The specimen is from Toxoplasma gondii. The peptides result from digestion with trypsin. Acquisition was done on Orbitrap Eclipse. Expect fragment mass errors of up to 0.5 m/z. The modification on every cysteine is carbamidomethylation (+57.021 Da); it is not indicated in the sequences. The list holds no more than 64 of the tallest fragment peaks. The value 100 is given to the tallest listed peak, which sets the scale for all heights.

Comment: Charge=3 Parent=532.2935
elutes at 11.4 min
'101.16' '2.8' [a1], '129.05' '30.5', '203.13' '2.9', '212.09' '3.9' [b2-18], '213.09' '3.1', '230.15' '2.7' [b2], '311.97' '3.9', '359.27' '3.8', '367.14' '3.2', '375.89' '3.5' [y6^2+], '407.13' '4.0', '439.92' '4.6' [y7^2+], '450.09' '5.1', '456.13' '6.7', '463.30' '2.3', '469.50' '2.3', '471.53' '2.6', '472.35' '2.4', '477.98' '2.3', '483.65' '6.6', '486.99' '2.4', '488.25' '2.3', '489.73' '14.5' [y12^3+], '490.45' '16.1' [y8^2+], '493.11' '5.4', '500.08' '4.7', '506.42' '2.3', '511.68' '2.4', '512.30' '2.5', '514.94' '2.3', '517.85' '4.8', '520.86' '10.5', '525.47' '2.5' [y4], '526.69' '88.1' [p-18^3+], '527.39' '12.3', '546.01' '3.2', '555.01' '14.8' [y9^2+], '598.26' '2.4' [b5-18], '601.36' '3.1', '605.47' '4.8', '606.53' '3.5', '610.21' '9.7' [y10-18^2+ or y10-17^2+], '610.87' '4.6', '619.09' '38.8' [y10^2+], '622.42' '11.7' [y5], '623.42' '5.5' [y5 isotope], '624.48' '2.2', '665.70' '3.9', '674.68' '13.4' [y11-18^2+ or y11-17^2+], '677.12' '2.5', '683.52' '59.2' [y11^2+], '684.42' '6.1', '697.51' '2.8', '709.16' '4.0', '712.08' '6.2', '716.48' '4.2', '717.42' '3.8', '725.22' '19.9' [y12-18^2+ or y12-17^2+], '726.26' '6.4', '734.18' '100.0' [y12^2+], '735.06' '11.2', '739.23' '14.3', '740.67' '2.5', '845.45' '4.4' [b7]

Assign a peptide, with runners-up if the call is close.
KTEQETKQPPRPR
Certainty: 99%
Competing matches: none close

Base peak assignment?
Identity of m/z 734.18: y12^2+ - the last 12 residues (TEQETKQPPRPR), charge 2+.

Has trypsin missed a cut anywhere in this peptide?
The chain stayed uncut after K1 and K7, which makes 2.